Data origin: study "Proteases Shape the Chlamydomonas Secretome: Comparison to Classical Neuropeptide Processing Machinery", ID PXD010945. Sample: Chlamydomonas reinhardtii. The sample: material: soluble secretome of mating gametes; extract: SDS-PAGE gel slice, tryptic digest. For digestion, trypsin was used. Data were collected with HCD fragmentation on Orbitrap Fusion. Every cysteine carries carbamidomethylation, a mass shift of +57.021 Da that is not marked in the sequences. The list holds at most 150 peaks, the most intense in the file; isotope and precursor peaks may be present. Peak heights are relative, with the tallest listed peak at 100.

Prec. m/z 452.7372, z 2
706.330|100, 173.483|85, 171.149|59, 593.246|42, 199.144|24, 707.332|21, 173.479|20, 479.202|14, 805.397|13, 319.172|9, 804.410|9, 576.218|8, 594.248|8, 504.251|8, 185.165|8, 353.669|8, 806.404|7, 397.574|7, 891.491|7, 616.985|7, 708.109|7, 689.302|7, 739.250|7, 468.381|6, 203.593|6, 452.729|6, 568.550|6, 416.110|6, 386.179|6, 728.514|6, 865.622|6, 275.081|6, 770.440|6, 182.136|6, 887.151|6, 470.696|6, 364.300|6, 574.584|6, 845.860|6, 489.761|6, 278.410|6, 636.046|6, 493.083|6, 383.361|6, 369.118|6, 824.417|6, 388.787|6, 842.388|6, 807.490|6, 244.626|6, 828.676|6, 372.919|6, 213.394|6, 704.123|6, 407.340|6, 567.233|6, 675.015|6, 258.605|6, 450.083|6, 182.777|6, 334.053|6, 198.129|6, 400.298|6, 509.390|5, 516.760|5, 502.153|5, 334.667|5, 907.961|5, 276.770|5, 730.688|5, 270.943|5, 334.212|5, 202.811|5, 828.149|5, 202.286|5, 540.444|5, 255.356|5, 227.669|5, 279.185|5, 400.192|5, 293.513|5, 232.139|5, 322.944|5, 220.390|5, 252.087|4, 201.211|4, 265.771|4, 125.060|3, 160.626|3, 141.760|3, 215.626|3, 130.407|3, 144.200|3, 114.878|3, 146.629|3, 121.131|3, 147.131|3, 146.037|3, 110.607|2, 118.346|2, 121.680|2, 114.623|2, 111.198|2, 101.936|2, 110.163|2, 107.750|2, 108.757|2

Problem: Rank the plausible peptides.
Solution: VVINCSGR - 99%

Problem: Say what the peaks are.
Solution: y2 at 232.139, y3 at 319.172, y4 at 479.202, y5 at 593.246, y6 at 706.330, y6 2+ at 353.669, y7 at 805.397, b2 at 199.144, y5-NH3 at 576.218, y6-NH3 at 689.302, a2 at 171.149, y5 13C at 594.248, y6 13C at 707.332, y7 13C at 806.404

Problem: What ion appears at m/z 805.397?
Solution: m/z 805.397 is labelled y7, which refers to the last 7 residues (VINCSGR), charge 1+.

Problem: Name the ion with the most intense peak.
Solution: m/z 706.330 is labelled y6, which refers to the last 6 residues (INCSGR), charge 1+.